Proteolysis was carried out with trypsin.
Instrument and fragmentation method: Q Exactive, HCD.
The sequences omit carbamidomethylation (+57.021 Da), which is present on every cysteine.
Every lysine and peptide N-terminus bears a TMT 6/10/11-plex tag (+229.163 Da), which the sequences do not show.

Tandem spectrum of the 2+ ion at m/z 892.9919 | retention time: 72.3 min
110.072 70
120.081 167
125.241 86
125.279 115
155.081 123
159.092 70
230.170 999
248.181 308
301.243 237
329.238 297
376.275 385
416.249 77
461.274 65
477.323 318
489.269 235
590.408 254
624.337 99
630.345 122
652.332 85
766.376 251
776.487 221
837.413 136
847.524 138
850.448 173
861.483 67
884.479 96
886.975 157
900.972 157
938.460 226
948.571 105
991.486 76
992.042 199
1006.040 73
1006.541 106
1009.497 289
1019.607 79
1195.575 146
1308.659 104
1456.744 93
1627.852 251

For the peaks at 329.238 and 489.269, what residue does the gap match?
Between the peaks lies a gap of 160.031, matching cysteine (C) with carbamidomethylation, for which the residue mass is 160.031.

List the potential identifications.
{"VCYNATAWLTK": "99%"}

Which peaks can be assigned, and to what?
376.275 (y1+), 477.323 (y2+), 590.408 (y3+), 776.487 (y4+), 847.524 (y5+), 948.571 (y6+), 1019.607 (y7+), 1456.744 (y10+), 329.238 (b1+), 489.269 (b2+), 652.332 (b3+), 766.376 (b4+), 837.413 (b5+), 938.460 (b6+), 1009.497 (b7+), 1195.575 (b8+), 1308.659 (b9+), 991.486 (b7-H2O+), 301.243 (a1+), 461.274 (a2+), 624.337 (a3+), 884.479 (prec-NH3++), 159.092 (W immonium), 230.170 (whole tag)